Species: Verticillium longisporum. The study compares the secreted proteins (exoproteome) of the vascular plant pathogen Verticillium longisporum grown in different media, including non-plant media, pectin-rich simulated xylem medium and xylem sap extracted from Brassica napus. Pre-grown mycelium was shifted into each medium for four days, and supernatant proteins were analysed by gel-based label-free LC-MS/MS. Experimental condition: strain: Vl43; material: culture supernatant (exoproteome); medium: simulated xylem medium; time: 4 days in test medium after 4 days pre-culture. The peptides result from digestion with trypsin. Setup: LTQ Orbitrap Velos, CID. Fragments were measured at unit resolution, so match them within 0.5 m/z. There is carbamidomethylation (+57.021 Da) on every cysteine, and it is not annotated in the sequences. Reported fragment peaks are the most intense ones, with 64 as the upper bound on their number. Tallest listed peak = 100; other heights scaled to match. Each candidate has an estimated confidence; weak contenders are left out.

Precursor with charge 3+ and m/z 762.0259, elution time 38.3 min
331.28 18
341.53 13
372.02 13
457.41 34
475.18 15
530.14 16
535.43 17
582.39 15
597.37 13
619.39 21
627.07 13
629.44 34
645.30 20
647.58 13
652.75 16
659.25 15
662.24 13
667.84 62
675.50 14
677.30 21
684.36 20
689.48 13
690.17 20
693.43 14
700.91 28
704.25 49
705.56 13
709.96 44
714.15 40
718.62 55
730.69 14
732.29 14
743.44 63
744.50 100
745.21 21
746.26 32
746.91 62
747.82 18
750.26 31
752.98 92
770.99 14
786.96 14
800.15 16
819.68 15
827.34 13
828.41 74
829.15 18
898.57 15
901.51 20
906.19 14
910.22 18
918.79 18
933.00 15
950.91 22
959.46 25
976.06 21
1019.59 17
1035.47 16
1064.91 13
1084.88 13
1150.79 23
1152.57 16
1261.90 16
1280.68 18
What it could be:
#1 GVPIVYYGTEQGYGGGNDPANR | 0.90
Mods: none
Mass error: +0.1 ppm
Cleavages seen: 11 of 21
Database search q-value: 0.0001
Observed mass: 2283.056 Da
Residues the ladder does not order: G1-V2, P3-I4, E10-Y13, N17-D18, P19-R22
Fragment ions:
331.28 18 none
341.53 13 none
372.02 13 none
457.41 34 y4
475.18 15 none
530.14 16 none
535.43 17 none
582.39 15 none
597.37 13 none
619.39 21 none
627.07 13 none
629.44 34 b6
645.30 20 none
647.58 13 none
652.75 16 none
659.25 15 none
662.24 13 none
667.84 62 y13++
675.50 14 none
677.30 21 none
684.36 20 none
689.48 13 none
690.17 20 none
693.43 14 none
700.91 28 none
704.25 49 none
705.56 13 b13-H2O++
709.96 44 none
714.15 40 b13++
718.62 55 y14++
730.69 14 none
732.29 14 none
743.44 63 y7
744.50 100 none
745.21 21 none
746.26 32 none
746.91 62 y15++
747.82 18 none
750.26 31 none
752.98 92 none
770.99 14 none
786.96 14 none
800.15 16 b16++
819.68 15 none
827.34 13 none
828.41 74 y16++
829.15 18 none
898.57 15 none
901.51 20 none
906.19 14 none
910.22 18 y17++
918.79 18 none
933.00 15 none
950.91 22 none
959.46 25 y18++
976.06 21 none
1019.59 17 none
1035.47 16 none
1064.91 13 y20++
1084.88 13 none
1150.79 23 none
1152.57 16 none
1261.90 16 none
1280.68 18 none